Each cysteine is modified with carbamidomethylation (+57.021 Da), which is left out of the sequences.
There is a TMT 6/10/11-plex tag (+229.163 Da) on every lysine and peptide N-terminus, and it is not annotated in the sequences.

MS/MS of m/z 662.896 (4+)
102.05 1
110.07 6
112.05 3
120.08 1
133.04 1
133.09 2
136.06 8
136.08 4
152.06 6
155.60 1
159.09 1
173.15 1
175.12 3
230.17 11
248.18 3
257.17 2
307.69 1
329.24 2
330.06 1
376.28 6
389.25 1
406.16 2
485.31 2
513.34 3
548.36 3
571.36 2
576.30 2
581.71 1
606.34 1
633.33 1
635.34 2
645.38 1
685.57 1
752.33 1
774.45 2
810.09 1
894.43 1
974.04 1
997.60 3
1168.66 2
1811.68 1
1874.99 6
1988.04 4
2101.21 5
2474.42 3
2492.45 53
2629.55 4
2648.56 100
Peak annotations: y1+ +K at 376.28, y3+ +TA at 548.36, b1+ +V at 329.24, b3+ +LE at 571.36, b12+ at 2101.21, y4-H2O+ at 645.38, p+ at 2648.56, imm. E at 102.05, cleaved tag at 230.17
Interpretation: VLELNKKQESEDTAK (90%)
Modifications: only the fixed ones; Molecular formula: C105[13C]16H206N24[15N]4O36; Calculated monoisotopic mass: 2647.5568 Da; Backbone bonds with an ion: 4 of 14; Protein: Tyrosine-protein phosphatase non-receptor type 6 (PTPN6, P29350); Protein positions: 227-241; Neutral mass: 2647.555 Da

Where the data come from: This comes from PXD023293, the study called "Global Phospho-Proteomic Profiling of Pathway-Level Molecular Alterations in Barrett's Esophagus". organism=Homo sapiens. The sample: material: esophageal biopsy; multiplexed: Barrett's esophagus, paired adjacent normal and non-Barrett's control biopsies. enzyme=trypsin. The instrument was Q Exactive HF-X. Where isotope peaks gave a fragment's charge, it was converted to its singly charged m/z.